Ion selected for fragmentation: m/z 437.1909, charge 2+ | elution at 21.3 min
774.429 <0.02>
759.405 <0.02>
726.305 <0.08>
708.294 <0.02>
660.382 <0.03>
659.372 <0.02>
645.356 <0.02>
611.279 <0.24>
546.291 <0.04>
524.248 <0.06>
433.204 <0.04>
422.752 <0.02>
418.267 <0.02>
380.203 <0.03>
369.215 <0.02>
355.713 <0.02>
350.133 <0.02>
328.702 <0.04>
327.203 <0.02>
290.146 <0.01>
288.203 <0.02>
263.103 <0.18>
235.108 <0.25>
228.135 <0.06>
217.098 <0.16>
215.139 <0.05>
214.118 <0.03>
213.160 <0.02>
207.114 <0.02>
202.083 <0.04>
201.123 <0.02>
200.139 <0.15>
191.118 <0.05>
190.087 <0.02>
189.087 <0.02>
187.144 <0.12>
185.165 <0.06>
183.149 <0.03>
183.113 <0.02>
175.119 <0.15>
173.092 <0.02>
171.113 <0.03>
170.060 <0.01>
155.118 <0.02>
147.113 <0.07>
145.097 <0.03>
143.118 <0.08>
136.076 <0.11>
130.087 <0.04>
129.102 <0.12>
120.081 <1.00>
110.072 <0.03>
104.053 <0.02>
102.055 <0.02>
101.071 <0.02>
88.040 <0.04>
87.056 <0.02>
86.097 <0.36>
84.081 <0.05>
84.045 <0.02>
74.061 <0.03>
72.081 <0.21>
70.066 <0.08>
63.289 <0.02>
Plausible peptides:
#1 FDSSFDR 0.90
Modified residues: none
Formula: C38H52N10O14
Calculated monoisotopic mass: 872.3664 Da
Error: +0.9 ppm
Backbone bonds with an ion: 5 of 6
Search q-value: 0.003
Source protein: peptidylprolyl isomerase (PSYICH_LOCUS13181, A0A9P0D1L7)
Position in protein: 60-66
Order not shown by the fragments: S4-F5
Peak identities:
* 88.040 = imm. D
* 120.081 = imm. F
* 175.119 = y1
* 235.108 = a2
* 263.103 = b2
* 290.146 = y2
* 350.133 = b3
* 524.248 = y4
* 611.279 = y5
* 708.294 = y6-H2O
* 726.305 = y6

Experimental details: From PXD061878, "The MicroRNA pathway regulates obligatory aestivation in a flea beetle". The sample was obtained from Psylliodes chrysocephalus. The sample: material: whole body, adult females (pool of 4). The protein sample was treated with trypsin for digestion. Recorded with HCD fragmentation (instrument: Q Exactive).